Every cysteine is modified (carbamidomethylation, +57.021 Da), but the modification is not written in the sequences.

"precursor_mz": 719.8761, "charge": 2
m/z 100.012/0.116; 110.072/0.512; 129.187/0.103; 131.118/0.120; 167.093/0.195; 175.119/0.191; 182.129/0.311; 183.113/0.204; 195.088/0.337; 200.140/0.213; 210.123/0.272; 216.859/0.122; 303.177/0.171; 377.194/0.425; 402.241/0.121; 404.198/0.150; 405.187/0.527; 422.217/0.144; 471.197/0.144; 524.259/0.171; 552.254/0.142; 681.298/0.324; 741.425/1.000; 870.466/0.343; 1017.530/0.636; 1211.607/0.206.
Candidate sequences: {"QVGHFEPELVAGR": "99%"}
Formula: C64H99N19O19 | Monoisotopic mass: 1437.7365 Da | Explained intensity: 78% | Bond coverage: 7 of 12 | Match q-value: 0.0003 | Neutral mass: 1437.738 Da | Order not fixed by the main ion series: Q1-V2, G3-H4, P7-L9, A11-G12
Fragment annotation:
m/z 100.012/0.116 ?; 110.072/0.512 immonium H; 129.187/0.103 ?; 131.118/0.120 ?; 167.093/0.195 internal GH-CO; 175.119/0.191 y1; 182.129/0.311 ?; 183.113/0.204 ?; 195.088/0.337 internal GH; 200.140/0.213 a2; 210.123/0.272 b2-H2O; 216.859/0.122 ?; 303.177/0.171 y3; 377.194/0.425 ?; 402.241/0.121 y4; 404.198/0.150 b4-H2O; 405.187/0.527 b4-NH3; 422.217/0.144 b4; 471.197/0.144 internal GHFE; 524.259/0.171 ?; 552.254/0.142 b5-NH3; 681.298/0.324 b6-NH3; 741.425/1.000 y7; 870.466/0.343 y8; 1017.530/0.636 y9; 1211.607/0.206 y11.

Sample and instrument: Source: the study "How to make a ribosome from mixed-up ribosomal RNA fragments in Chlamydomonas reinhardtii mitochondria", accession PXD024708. Species: Chlamydomonas reinhardtii. The enzyme used for digestion was trypsin. Measurements were performed with Q Exactive as the instrument.